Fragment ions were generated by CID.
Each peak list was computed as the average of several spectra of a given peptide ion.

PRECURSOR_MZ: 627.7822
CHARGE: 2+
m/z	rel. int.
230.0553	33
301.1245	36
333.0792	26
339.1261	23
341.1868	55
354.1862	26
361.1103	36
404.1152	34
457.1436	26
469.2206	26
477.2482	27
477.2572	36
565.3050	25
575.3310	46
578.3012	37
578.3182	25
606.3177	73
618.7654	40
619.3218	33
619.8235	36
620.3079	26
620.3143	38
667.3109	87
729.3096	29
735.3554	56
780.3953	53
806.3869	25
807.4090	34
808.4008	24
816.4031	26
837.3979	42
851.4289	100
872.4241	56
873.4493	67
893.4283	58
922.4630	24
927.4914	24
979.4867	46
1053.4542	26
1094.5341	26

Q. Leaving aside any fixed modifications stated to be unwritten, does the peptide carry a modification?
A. Yes, the peptide is modified: carbamidomethylation on C1.

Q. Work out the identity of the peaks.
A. 333.08 b3, 341.19 y3, 404.12 b4, 457.14 b5-H2O, 618.77 parent-H2O++, 667.31 y5, 780.40 y6, 851.43 y7, 922.46 y8, 979.49 y9

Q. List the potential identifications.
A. {"C[Carbamidomethyl]DGAALYYHGK": "high"}

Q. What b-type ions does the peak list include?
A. b3 and b4.

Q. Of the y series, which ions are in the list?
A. y3, y5, y6, y7, y8 and y9.